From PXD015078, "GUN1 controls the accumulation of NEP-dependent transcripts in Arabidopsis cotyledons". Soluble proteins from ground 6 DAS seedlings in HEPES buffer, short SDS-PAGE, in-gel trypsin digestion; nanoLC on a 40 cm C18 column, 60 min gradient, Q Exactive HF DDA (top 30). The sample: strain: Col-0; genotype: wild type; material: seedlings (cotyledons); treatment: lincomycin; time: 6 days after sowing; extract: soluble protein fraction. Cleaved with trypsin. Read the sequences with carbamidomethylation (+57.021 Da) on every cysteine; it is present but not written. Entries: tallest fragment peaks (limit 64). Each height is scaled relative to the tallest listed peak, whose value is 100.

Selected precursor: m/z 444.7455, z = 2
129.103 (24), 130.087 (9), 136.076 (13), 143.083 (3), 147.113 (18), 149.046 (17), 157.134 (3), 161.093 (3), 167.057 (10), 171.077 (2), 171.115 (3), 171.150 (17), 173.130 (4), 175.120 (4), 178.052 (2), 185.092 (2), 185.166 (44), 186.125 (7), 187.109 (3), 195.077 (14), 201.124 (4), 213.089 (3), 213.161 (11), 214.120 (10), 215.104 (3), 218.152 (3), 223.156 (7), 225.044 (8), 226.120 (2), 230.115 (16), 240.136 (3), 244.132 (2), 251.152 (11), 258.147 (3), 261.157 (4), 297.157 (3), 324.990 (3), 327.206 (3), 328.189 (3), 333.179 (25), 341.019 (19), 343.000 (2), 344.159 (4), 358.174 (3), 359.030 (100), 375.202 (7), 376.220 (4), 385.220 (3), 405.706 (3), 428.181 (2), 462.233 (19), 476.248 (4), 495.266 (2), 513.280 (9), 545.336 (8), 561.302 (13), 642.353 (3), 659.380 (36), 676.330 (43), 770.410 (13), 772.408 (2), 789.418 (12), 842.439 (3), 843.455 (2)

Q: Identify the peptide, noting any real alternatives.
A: VLDVSNNK - 99%

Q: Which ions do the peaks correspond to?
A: y1 (147.113), y2 (261.157), y3 (375.202), y4 (462.233), y5 (561.302), y6 (676.330), y7 (789.418), b2 (213.161), b3 (328.189), y1-H2O (129.103), y1-NH3 (130.087), y2-NH3 (244.132), y3-NH3 (358.174), a2 (185.166)

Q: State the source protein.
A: Protein phosphatase 1 regulatory inhibitor subunit PPP1R7 homolog (At5g19680, Q84WJ9), residues 245 to 252.